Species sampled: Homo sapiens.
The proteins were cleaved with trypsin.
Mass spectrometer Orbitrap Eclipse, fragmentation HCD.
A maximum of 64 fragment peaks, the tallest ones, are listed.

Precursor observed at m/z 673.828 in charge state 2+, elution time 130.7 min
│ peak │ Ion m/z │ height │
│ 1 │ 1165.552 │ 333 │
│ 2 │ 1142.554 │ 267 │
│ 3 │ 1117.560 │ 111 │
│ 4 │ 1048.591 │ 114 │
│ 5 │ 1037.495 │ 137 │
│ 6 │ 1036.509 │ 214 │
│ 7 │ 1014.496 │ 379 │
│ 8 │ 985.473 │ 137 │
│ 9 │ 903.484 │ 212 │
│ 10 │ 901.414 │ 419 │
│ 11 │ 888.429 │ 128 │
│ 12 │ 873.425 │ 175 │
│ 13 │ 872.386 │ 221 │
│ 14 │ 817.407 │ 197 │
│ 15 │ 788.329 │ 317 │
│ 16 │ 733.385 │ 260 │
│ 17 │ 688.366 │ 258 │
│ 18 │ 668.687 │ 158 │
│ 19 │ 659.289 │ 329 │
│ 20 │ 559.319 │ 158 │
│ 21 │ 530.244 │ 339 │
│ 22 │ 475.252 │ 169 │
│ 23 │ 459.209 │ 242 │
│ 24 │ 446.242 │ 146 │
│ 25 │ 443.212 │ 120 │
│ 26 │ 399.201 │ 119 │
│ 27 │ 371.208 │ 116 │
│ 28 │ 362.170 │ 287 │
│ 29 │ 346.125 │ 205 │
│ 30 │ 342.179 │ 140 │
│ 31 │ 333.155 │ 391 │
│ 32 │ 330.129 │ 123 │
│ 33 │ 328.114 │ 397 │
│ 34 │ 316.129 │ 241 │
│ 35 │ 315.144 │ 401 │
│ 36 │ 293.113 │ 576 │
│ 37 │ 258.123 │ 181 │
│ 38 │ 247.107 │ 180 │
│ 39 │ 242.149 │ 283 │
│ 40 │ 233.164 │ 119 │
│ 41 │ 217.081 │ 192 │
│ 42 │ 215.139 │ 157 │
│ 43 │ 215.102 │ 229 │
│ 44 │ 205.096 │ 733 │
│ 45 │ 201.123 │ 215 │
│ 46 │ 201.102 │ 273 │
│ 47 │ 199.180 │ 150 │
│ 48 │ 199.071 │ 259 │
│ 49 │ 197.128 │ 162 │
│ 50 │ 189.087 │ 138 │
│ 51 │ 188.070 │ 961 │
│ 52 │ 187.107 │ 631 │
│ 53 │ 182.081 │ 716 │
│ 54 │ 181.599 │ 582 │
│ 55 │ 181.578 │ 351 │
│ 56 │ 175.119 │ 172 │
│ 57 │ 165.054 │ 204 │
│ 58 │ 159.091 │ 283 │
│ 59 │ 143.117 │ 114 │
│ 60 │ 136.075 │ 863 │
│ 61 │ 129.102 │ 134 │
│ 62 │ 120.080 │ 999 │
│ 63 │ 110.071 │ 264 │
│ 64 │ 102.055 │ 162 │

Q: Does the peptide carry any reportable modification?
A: No, there is none to report.

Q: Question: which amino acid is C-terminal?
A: Tryptophan (W)

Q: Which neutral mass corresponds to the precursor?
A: The value is 1345.641 Da, the product of (m/z − 1.00728) and 2.

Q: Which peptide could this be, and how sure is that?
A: DTELAEELLQW
Certainty: 0.99

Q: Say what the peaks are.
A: [(205.096, "y1"), (333.155, "y2"), (446.242, "y3"), (559.319, "y4"), (688.366, "y5"), (817.407, "y6"), (217.081, "b2"), (346.125, "b3"), (459.209, "b4"), (530.244, "b5"), (659.289, "b6"), (788.329, "b7"), (901.414, "b8"), (1014.496, "b9"), (1142.554, "b10"), (315.144, "y2-H2O"), (316.129, "y2-NH3"), (199.071, "b2-H2O"), (328.114, "b3-H2O"), (189.087, "a2"), (330.129, "int AEE"), (443.212, "int ELAE"), (102.055, "imm E"), (159.091, "imm W")]